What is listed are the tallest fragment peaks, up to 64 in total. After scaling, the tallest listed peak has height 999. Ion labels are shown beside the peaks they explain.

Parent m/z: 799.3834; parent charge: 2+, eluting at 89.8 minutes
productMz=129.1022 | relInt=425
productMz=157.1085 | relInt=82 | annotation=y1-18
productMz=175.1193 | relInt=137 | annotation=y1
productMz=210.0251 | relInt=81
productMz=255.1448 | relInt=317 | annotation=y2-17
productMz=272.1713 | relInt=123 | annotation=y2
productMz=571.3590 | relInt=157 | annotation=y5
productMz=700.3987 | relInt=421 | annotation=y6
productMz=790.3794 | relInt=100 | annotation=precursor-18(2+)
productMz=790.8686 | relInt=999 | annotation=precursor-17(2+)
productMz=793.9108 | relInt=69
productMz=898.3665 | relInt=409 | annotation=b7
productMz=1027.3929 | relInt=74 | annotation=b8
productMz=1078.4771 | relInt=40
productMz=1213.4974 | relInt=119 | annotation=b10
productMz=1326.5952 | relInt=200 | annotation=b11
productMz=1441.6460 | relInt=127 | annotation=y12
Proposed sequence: RYYGENDESVLPR, 0.99
Mass error: -0.6 ppm | Intensity explained: 84% | Backbone bonds with an ion: 6 of 12 | Taxon: Pseudomonas putida | Neutral mass: 1596.752 Da

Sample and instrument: Sample from Pseudomonas putida KT2440. Recorded for this sample: strain: PaW85 (KT2440 isogenic); material: whole cells; genotype: wild type; medium: M9 glucose + casamino acids; time: mid-log phase. Protease: trypsin. The experiment used LTQ Orbitrap XL as its mass spectrometer.